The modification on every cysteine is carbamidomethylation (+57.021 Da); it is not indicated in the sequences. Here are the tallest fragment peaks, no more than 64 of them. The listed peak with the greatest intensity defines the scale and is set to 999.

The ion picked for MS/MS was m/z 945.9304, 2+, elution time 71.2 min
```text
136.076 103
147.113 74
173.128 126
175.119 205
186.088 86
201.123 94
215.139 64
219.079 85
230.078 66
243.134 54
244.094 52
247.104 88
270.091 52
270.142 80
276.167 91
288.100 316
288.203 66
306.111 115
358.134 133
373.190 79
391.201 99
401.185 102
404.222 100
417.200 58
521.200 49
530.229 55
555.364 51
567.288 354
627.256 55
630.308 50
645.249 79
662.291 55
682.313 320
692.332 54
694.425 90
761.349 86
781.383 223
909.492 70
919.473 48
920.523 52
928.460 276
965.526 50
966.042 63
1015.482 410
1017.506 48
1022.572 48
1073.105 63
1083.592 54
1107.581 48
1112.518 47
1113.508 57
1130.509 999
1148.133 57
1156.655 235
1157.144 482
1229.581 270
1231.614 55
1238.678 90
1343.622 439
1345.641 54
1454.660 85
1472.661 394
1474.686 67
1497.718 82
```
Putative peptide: MSSIENVDSFVDYQTR - 0.99
Mods: none
Molecular formula: C80H123N21O30S
Monoisotopic mass: 1889.8465 Da
Mass error: -0.2 ppm
Share of listed intensity explained: 65%
Cleavages seen: 14 of 15
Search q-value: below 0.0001
Species: Nasonia vitripennis
Observed mass: 1889.846 Da
Order not fixed by the main ion series: M1-S2
What each peak is:
ion	m/z
immonium Y	136.08
int SI-CO	173.13
y1	175.12
int SI	201.12
int IE-CO	215.14
b2	219.08
int IE	243.13
int EN	244.09
y2	276.17
b3-H2O	288.10
b3	306.11
b4-H2O	401.19
y3	404.22
int SSIE	417.20
b5-H2O	530.23
y4	567.29
b6-NH3	645.25
y5	682.31
b7	761.35
y6	781.38
y7	928.46
y8	1015.48
y9	1130.51
y10	1229.58
y11	1343.62
y12-H2O	1454.66
y12	1472.66
Looks chimeric with: DGGQYPATLLLTADHDDRVVPLHSLK (3+, m/z 944.50): y1 147.11, b3 230.08, b4 358.13, b5 521.20, y6 694.43

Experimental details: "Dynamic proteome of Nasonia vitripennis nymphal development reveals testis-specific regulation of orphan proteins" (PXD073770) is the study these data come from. Species sampled: Nasonia vitripennis. Peptides were produced with trypsin as the protease. MS used: Q Exactive HF.